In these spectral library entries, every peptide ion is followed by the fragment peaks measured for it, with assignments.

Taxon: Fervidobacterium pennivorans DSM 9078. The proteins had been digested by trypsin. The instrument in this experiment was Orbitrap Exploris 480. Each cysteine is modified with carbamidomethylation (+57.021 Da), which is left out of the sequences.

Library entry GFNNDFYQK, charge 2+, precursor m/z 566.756
120.0807 100 Imm-F
129.1022 24 y1-H2O
130.0862 10 y1-NH3
136.0756 27 Imm-Y
147.1127 17 y1
169.1335 10
175.1188 10
177.1021 52 a2
197.1283 4
205.0972 7 b2
235.1073 6 internal DF-CO
244.1651 5
249.1593 7
255.1447 5
257.1608 5 y2-H2O
258.1441 10 y2-NH3
263.1013 4 internal DF
275.1715 6 y2
344.1201 4 internal NND
377.1445 5 internal NDF
438.2345 9 y3
442.2406 5
460.2515 21
538.2761 4
538.6105 4
559.3199 14
585.3030 6 y4
601.3113 11
644.3023 4
657.3854 5
665.8340 11
672.2934 16
700.3309 5 y5
706.3881 10
739.3708 8
785.3780 7
814.3744 6 y6
835.4288 5
911.3878 5 y7-NH3
928.4175 13 y7
Assignment confidence: 99%

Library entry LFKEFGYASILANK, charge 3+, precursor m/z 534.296
120.0807 75 Imm-F
129.1021 71 y1-H2O
136.0754 80 Imm-Y
147.1124 28 y1
169.1332 57
173.1282 21
187.1443 16
197.1282 29
199.1801 100
201.1232 12
223.1075 28
226.1192 16
226.5590 55
227.1753 41
233.1651 22 a2
245.1290 16
246.1820 12
261.1559 37 b2
332.1934 32 y3
344.1969 12
426.7344 32
445.2769 41 y4
490.3030 61
491.3059 64
507.2638 14
508.2742 18
558.3596 12 y5
645.3936 32 y6
654.3362 23
655.3384 59
716.4283 18 y7
722.3895 11 b6
754.4027 13
755.4099 18
769.3992 20
839.4314 24
840.4322 82
851.4591 25
852.4618 54
953.5137 37
Assignment confidence: 99%

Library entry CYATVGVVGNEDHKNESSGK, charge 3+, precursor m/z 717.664
129.1021 14 y1-H2O
133.0430 20 a1
136.0756 6 Imm-Y
173.1283 6
204.1342 7 y2
205.0969 10
233.0919 9
251.0849 6
256.1656 8 internal VGV
258.1448 6 internal TVG
279.0795 10
291.1660 7 y3
296.1062 100 a2
324.1011 35 b2
329.1769 6
357.2133 5 internal TVGV
378.1981 9 y4
395.1379 33 b3
478.1750 14 b4-H2O
479.1718 5
496.1855 5 b4
621.2832 10 y6
651.2884 14 y12^2
691.8157 5 y13-H2O^2
692.3130 6 y13-NH3^2
700.8232 23 y13^2
749.3777 8 y7
750.3629 10 y14^2
769.8621 6 y15-H2O^2
770.3601 10 y15-NH3^2
778.8686 46 y15^2
828.4025 18 y16^2
878.9272 16 y17^2
886.4374 16 y8
905.4430 6 y18-H2O^2
905.9363 9 y18-NH3^2
914.4462 25 y18^2
1001.4664 8 y9
1301.5708 29 y12
1400.6434 17 y13
Assignment confidence: 99%

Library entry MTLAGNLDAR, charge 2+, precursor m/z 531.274
129.1022 6
130.0860 2
136.0755 4
147.1123 3
157.1335 2
158.0923 2 y1-NH3
160.0789 6
175.1188 12 y1
187.1441 2
201.1232 3
205.1007 5 a2
215.0850 6 b2-H2O
215.1396 2
226.5404 4
229.1168 3
233.0946 4 b2
246.1558 9 y2
253.1659 4
270.1934 4
271.1764 2
286.1862 4
288.2031 25
303.2146 5
328.1674 3 b3-H2O
385.2191 15
386.2140 2
399.2709 3
403.2298 85
416.2976 100
427.2666 2
497.2736 2
512.3154 2
513.3153 9
514.3014 15
572.3130 2
609.2996 2
645.3325 9 y6
716.3669 12 y7
829.4514 7 y8
930.4965 3 y9
Assignment confidence: 99%